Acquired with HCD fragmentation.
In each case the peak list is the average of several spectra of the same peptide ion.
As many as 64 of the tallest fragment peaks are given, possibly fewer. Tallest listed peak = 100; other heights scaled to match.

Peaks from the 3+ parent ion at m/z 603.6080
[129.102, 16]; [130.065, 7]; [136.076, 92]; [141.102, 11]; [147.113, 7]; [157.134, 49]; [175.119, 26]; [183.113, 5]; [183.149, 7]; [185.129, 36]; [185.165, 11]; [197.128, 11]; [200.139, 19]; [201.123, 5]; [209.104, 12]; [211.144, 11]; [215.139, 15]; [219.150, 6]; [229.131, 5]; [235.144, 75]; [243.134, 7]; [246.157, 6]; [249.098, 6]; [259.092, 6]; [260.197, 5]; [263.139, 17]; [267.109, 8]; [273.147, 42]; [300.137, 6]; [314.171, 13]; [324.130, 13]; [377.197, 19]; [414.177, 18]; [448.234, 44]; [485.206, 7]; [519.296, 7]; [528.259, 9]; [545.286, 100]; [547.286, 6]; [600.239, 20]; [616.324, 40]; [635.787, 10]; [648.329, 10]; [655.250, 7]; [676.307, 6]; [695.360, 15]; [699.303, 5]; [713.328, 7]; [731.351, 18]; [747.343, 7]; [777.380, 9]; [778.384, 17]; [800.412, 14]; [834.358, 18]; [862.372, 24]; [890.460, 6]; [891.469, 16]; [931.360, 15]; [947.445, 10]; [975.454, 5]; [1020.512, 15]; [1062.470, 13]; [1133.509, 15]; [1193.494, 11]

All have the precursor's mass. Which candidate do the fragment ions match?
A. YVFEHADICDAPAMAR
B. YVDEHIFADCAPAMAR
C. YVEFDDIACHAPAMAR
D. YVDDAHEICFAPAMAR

Select A (YVFEHADICDAPAMAR). Matched ions (b and y): 19 for A, 11 for B, 10 for C and 9 for D.

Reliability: 0.99
Assignments: 175.119 y(1) | 246.157 y(2) | 377.197 y(3) | 448.234 y(4) | 545.286 y(5) | 273.147 y(5)++ | 616.324 y(6) | 731.351 y(7) | 834.358 y(8) | 947.445 y(9) | 1062.470 y(10) | 1133.509 y(11) | 635.787 y(12)++ | 263.139 b(2) | 676.307 b(5) | 747.343 b(6) | 862.372 b(7) | 975.454 b(8) | 1193.494 b(10) | 229.131 y(2)-NH3 | 528.259 y(5)-NH3 | 235.144 a(2) | 209.104 internal-HA | 249.098 internal-EH-H2O | 267.109 internal-EH | 300.137 internal-PAM | 324.130 internal-HAD | 414.177 internal-FEH | 136.076 immonium Y